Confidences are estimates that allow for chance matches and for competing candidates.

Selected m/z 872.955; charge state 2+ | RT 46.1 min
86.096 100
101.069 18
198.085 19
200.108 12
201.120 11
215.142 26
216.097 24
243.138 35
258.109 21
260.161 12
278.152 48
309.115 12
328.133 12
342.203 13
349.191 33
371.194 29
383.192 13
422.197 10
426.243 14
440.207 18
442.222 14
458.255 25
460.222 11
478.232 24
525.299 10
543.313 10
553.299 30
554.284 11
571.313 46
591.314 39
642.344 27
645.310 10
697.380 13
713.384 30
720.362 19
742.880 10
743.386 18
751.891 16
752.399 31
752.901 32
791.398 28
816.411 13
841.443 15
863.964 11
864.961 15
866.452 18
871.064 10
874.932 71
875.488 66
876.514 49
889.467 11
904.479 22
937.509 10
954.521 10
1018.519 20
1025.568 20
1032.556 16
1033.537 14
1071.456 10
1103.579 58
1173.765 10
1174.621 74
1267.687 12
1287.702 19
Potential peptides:
* LEQSLAAQLAELEAMK (99%)
PTMs: none
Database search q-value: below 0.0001
Measured neutral mass: 1743.895 Da
Ions assigned:
m/z 86.096: imm. L/I
m/z 215.142: a2
m/z 216.097: int QS
m/z 243.138: b2
m/z 258.109: int EQ
m/z 278.152: y2
m/z 349.191: y3
m/z 371.194: b3
m/z 440.207: b4-H2O
m/z 460.222: y4-H2O
m/z 478.232: y4
m/z 543.313: a5
m/z 553.299: b5-H2O
m/z 554.284: b5-NH3
m/z 571.313: b5
m/z 591.314: y5
m/z 642.344: b6
m/z 713.384: b7
m/z 720.362: y6
m/z 742.880: y14-H2O^2
m/z 743.386: y14-NH3^2
m/z 751.891: y14^2
m/z 791.398: y7
m/z 816.411: y15^2
m/z 841.443: b8
m/z 863.964: precursor-H2O^2
m/z 904.479: y8
m/z 937.509: b9-NH3
m/z 954.521: b9
m/z 1025.568: b10
m/z 1032.556: y9
m/z 1103.579: y10
m/z 1174.621: y11
m/z 1267.687: b12
m/z 1287.702: y12

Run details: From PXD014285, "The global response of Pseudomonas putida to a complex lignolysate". Species sampled: Pseudomonas putida KT2440. Conditions of this sample: strain: KT2440; material: cell pellet; time: 10 hours. The protein sample was treated with trypsin for digestion. Instrument | 6550 iFunnel Q-TOF LC/MS.